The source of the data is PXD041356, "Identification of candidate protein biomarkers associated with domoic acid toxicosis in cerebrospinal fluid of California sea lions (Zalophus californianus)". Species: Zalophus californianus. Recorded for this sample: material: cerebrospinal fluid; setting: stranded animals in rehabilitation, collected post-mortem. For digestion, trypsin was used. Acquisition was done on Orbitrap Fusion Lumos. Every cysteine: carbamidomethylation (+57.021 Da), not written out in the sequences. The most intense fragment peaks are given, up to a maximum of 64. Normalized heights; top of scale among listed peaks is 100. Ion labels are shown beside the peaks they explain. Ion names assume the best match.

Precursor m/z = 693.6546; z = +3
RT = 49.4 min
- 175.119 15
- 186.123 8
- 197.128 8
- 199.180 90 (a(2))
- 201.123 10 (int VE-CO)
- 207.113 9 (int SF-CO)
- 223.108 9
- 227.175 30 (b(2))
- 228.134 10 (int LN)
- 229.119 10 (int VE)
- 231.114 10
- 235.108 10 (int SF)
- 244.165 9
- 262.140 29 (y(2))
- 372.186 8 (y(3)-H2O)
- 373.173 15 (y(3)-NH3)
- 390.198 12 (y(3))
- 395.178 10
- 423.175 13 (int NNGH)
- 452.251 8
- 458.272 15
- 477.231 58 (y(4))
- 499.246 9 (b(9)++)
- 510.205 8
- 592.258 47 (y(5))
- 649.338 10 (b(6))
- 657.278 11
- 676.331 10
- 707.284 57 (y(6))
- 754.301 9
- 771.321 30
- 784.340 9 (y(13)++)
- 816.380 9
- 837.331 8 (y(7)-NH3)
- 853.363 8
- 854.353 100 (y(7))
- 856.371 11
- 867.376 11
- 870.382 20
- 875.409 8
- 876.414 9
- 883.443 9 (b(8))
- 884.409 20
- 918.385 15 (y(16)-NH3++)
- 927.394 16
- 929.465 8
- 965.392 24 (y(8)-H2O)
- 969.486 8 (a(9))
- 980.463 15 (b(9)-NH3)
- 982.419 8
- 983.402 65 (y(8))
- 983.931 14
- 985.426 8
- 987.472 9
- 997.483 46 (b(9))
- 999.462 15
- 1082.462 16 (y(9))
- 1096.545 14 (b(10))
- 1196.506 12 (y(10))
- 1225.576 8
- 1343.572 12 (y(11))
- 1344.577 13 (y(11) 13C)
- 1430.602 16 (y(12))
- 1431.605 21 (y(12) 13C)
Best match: ILNNGHSFNVEFDDSQDK - 99%
PTMs: none; Molecular formula: C89H131N25O33; Calculated monoisotopic mass: 2077.9341 Da; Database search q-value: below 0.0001; Protein match: Carbonic anhydrase (CA2, A0A6J2EHZ4); Position in protein: 59-76; Protein's organism: Zalophus californianus; Neutral mass: 2077.942 Da